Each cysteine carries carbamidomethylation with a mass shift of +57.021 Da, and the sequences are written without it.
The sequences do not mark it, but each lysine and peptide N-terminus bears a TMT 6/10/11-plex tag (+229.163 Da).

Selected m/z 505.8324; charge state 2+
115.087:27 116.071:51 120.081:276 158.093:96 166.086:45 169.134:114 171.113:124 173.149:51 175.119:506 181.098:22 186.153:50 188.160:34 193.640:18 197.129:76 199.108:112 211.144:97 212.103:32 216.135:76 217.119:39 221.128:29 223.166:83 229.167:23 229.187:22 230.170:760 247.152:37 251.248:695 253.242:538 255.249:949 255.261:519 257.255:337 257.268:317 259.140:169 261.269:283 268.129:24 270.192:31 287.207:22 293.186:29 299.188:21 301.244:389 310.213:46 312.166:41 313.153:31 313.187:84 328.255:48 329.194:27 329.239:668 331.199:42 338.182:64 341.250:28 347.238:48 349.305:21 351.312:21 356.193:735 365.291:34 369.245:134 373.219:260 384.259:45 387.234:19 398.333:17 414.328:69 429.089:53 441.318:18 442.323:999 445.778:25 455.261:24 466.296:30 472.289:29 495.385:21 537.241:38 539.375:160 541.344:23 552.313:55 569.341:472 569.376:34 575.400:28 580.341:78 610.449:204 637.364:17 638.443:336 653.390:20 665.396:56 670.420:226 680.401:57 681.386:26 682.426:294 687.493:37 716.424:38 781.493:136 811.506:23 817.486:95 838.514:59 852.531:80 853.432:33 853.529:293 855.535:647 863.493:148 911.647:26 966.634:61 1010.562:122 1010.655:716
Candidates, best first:
1) VLPVPTR (prob. 0.95)
Mods: only the fixed ones; Matched intensity: 46%; Observed mass: 1009.650 Da
Annotated peaks: 158.093 = y1-NH3, 175.119 = y1, 230.170 = cleaved tag, 259.140 = y2-NH3, 301.244 = a1, 310.213 = int LPV, 329.239 = b1, 356.193 = y3-NH3, 373.219 = y3, 414.328 = a2, 442.323 = b2, 455.261 = y4-NH3, 472.289 = y4, 539.375 = b3, 552.313 = y5-NH3, 569.341 = y5, 610.449 = a4, 638.443 = b4, 665.396 = y6-NH3, 682.426 = y6, 1010.655 = p

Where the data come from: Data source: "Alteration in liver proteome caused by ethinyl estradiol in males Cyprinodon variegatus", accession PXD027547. Biological source: Cyprinodon variegatus. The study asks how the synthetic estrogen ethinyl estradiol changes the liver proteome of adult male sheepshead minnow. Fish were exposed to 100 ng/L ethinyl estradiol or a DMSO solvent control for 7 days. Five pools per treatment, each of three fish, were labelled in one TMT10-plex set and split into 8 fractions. Sample conditions: run type: fraction series; material: liver; sex: male; TMT mix: 5 ethinyl estradiol 100 ng/L pools and 5 solvent control (DMSO) pools; time: 7 days exposure. Proteolysis: trypsin. Instrument of acquisition: LTQ Orbitrap Elite.